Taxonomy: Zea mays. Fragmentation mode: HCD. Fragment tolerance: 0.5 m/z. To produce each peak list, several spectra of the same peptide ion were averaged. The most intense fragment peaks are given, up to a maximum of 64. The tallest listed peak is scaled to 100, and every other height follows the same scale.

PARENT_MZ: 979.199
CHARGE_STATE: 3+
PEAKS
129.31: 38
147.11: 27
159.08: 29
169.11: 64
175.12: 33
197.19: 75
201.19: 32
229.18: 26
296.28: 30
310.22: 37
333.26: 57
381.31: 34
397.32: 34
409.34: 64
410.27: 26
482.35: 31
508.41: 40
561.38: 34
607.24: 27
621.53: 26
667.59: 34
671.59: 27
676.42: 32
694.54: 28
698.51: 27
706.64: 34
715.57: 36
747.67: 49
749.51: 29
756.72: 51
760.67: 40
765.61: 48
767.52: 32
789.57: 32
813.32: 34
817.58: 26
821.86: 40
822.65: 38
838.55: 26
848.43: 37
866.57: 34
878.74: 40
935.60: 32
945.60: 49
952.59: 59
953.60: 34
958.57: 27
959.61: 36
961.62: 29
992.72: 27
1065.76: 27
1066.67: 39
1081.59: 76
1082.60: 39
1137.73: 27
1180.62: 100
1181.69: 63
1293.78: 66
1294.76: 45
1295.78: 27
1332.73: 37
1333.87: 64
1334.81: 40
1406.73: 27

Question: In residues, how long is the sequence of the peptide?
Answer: 26 residues.

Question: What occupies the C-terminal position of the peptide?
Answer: Lysine, symbol K.

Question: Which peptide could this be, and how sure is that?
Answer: VPVLVHDGKPVAESTIIVEYIDEVWK
Estimated probability: 99%
Competing matches: n/a

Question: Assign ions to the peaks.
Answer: y1 (147.11), immonium W (159.08), a2 (169.11), b2 (197.19), b3 (296.28), y2 (333.26), b4 (409.34), b5 (508.41), y4 (561.38), b12^2 (607.24), b13^2 (671.59), y5 (676.42), b15^2 (765.61), y6 (789.57), b8 (817.58), b16^2 (821.86), b17^2 (878.74), b9 (945.60), y7 (952.59), y7 M+1 (953.60), b19^2 (992.72), y8 (1081.59), y8 M+1 (1082.60), y9 (1180.62), y9 M+1 (1181.69), y10 (1293.78), y10 M+1 (1294.76), y11 (1406.73)

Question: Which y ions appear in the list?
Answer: y1, y2, y4, y5, y6, y7, y8, y9, y10 and y11.

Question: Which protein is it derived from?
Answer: Glutathione transferase GST 23 (Q9FQA3), residues 55 to 80.